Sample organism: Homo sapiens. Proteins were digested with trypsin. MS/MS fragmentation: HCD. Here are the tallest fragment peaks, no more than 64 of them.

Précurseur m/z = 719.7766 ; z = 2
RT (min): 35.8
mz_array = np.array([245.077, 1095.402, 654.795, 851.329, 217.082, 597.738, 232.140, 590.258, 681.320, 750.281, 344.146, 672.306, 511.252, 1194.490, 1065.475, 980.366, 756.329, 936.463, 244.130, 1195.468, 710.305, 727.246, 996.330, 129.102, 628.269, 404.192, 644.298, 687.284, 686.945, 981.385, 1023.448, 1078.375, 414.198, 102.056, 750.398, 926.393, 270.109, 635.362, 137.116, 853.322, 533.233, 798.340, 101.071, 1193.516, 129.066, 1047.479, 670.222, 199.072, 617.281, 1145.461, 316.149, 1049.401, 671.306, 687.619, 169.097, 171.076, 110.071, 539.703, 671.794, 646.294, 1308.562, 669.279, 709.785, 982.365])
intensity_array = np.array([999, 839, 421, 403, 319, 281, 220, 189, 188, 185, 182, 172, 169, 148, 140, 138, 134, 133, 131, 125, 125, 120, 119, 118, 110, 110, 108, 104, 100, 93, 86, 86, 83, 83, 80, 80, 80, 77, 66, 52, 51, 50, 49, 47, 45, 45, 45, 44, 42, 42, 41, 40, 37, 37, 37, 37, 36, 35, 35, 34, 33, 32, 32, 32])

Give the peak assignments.
* 232.140 = y2
* 404.192 = y4
* 533.233 = y5
* 590.258 = y6
* 750.281 = y7
* 851.329 = y8
* 980.366 = y9
* 1095.402 = y10
* 1194.490 = y11
* 597.738 = y11++
* 245.077 = b2
* 344.146 = b3
* 1078.375 = y10-NH3
* 217.082 = a2
* 316.149 = a3
* 102.056 = immonium E

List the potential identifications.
{"DEVN(+0.98)ETC(+57.02)GEGDGR": "99%"}

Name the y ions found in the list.
y2, y4, y5, y6, y7, y8, y9, y10 and y11.

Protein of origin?
Arf-GAP with GTPase, ANK repeat and PH domain-containing protein 1 (AGAP1, Q9UPQ3), residues 758 to 770.

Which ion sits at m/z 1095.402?
Assignment for m/z 1095.402: y10, i.e. the last 10 residues (NETCGEGDGR), charge 1+.

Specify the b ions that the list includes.
b2 and b3.